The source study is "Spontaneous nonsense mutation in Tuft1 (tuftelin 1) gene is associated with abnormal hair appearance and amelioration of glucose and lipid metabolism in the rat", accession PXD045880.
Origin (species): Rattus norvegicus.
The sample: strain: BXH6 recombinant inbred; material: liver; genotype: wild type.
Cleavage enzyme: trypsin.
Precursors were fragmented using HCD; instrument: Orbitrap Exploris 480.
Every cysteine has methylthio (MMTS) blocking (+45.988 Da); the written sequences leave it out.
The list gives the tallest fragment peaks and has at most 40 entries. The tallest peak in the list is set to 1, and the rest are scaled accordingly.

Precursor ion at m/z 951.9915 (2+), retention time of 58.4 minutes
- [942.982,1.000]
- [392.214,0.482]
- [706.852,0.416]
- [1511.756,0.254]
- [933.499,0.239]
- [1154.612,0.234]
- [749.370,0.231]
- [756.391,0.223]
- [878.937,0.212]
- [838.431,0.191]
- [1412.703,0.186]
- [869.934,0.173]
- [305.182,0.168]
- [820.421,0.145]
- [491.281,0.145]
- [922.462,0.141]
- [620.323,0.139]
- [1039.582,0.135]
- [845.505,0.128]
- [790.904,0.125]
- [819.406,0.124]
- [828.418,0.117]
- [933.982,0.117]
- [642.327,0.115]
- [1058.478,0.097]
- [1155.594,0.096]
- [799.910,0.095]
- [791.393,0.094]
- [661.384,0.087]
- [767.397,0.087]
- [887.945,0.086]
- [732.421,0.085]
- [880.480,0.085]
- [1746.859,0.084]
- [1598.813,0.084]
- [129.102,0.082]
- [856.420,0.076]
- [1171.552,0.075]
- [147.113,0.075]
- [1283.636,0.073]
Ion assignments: 147.113 is y_1 +K | 305.182 is y_3 +GT | 392.214 is y_4 +S | 491.281 is y_5 +V | 620.323 is y_6 +E | 749.370 is y_7 +E | 1058.478 is y_10 +GHD | 1171.552 is y_11 +L | 1746.859 is y_16 | 661.384 is b_5 | 732.421 is b_6 +A | 845.505 is b_7 +L | 1039.582 is b_9 +GH | 1154.612 is b_10 +D | 1283.636 is b_11 +E | 642.327 is b_11++ | 1412.703 is b_12 +E | 706.852 is b_12++ | 1511.756 is b_13 +V | 756.391 is b_13++ | 1598.813 is b_14 +S | 799.910 is b_14++ | 828.418 is b_15++ +G | 878.937 is b_16++ +T | 129.102 is y_1-H2O | 790.904 is b_14-H2O++ | 791.393 is b_14-NH3++ | 819.406 is b_15-H2O++ | 869.934 is b_16-H2O++ | 942.982 is precursor-H2O++
Assignment: RPFFIALGHDEEVSGTK
Match probability: 0.99
Calculated mass: 1901.9636 Da | Precursor error: +2.6 ppm | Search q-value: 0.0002 | Source protein: N-fatty-acyl-amino acid synthase/hydrolase PM20D1 (Pm20d1, A6IC31) | Residues: 181-197 | Species: Rattus norvegicus | Measured neutral mass: 1901.968 Da